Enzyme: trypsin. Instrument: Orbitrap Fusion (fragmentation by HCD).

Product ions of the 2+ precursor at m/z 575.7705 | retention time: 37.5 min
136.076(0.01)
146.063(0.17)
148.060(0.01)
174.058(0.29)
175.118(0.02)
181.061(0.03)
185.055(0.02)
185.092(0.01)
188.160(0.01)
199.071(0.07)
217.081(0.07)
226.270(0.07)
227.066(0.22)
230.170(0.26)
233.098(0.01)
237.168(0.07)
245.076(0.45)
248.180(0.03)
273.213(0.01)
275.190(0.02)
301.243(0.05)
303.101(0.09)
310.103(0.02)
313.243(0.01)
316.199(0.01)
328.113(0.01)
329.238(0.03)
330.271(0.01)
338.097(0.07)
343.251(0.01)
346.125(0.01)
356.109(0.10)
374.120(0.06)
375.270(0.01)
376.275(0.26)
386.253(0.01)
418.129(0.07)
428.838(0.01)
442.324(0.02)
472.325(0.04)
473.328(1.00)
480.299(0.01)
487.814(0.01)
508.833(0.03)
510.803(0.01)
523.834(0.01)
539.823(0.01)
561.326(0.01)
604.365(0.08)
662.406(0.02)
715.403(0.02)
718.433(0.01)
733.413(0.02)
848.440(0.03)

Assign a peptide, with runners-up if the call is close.
(+42.01)-MEDEMPK(+229.16), 99%

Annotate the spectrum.
a1 146.063, b1 174.058, int ED-CO 217.081, int ED-H2O 227.066, intact tag 230.170, int ED 245.076, b2 303.101, int EDE-H2O 356.109, int EDE 374.120, y1 376.275, b3 418.129, y2 473.328, y3 604.365, y4-H2O 715.403, y4 733.413, y5 848.440

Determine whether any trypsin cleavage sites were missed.
Zero missed sites.